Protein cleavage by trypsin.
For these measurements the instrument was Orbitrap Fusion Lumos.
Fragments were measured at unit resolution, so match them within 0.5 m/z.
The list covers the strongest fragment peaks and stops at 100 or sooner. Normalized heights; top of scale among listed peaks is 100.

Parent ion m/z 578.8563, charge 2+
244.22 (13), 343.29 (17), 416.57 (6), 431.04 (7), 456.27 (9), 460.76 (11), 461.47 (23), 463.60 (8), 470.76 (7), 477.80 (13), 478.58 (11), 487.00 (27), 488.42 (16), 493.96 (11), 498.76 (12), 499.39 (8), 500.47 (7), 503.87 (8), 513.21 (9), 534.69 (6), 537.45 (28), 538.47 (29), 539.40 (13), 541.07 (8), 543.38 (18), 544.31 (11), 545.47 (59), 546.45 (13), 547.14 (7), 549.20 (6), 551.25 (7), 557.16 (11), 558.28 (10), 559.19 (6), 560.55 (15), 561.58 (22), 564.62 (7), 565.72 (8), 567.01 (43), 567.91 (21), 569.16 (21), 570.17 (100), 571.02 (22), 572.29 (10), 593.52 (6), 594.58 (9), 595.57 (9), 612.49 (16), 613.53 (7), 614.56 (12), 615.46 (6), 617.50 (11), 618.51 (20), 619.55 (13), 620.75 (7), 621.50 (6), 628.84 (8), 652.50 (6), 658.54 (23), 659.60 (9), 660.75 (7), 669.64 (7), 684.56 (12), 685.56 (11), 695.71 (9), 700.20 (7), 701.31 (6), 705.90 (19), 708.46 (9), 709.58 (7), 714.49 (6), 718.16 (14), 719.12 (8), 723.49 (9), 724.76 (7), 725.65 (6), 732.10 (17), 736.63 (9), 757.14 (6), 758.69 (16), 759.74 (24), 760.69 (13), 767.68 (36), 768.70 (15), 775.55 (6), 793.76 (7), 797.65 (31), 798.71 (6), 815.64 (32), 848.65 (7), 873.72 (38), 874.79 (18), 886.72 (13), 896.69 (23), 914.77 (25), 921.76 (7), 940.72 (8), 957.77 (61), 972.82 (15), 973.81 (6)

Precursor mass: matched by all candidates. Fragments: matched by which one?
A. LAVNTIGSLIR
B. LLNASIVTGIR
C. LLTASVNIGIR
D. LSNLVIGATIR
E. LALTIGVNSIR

A (LAVNTIGSLIR).

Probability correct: 99%
Annotation:
y4	488.42
b5	499.39
y5	545.47
y5 isotope	546.45
precursor-H2O²⁺	570.17
b6-H2O	594.58
b6	612.49
b6 isotope	613.53
b7-NH3	652.50
y6	658.54
y6 isotope	659.60
b7	669.64
y7	759.74
y7 isotope	760.69
y8	873.72
y8 isotope	874.79
y9	972.82
y9 isotope	973.81